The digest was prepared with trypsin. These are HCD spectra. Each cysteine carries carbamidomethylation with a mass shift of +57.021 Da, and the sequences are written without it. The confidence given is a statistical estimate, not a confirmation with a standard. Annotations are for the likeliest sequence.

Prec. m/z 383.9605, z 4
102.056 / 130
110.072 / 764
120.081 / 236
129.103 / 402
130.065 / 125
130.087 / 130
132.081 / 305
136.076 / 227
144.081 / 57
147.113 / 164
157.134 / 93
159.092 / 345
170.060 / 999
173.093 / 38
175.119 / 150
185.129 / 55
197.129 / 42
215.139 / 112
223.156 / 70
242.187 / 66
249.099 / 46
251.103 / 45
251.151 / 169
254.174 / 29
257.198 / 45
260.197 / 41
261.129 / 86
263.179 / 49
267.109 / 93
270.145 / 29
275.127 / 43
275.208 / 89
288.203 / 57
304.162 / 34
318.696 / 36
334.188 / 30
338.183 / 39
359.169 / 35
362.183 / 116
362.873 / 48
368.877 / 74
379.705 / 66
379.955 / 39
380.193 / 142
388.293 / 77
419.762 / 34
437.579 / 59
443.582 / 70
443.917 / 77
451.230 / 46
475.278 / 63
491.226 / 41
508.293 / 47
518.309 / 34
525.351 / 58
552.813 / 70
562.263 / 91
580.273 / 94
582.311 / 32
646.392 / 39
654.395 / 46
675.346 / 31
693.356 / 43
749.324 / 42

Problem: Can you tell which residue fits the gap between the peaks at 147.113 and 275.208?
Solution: The spacing of 128.095 matches lysine (K), whose residue mass is 128.095.

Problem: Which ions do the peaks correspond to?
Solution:
147.113	y(1) +K
275.208	y(2) +K
388.293	y(3) +L
525.351	y(4) +H
263.179	y(4)++
654.395	y(5) +E
419.762	y(7)++ +AL
552.813	y(9)++ +HE
368.877	y(9)+++
129.103	y(1)-H2O
130.087	y(1)-NH3
257.198	y(2)-H2O
318.696	y(5)-H2O++
475.278	y(8)-H2O++
379.705	prec-NH3++++
362.183	int ELH-H2O
380.193	int ELH
451.230	int LHEA
102.056	immonium E
110.072	immonium H
159.092	immonium W
379.955	prec-NH3++++ isotope

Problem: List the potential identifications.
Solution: WELHEALEHLKK
Estimated confidence: confident
Not ruled out: none in contention